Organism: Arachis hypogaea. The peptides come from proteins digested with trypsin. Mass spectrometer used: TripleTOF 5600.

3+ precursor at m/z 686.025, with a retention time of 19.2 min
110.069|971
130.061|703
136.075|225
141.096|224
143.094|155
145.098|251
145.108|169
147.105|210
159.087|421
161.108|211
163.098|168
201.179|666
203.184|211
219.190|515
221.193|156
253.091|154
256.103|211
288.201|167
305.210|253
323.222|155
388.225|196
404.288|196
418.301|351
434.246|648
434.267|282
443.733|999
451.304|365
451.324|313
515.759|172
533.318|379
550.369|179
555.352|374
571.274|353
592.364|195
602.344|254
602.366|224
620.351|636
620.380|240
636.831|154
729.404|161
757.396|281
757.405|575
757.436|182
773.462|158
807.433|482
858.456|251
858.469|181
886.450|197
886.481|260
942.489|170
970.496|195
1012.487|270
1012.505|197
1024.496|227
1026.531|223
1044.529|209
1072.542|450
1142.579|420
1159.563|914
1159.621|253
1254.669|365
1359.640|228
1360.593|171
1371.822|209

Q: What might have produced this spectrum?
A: [iTRAQ8plex]-LHHDYMEEFVK[iTRAQ8plex]
Assignment confidence: 99%
Other candidates: none found

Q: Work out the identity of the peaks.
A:
110.069,immonium H
136.075,immonium Y
305.210,whole tag
418.301,b1+
451.324,y1+
555.352,b2+
807.433,b4+
970.496,b5+
1359.640,b8+

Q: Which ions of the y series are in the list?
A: y1.

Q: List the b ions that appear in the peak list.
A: b1, b2, b4, b5 and b8.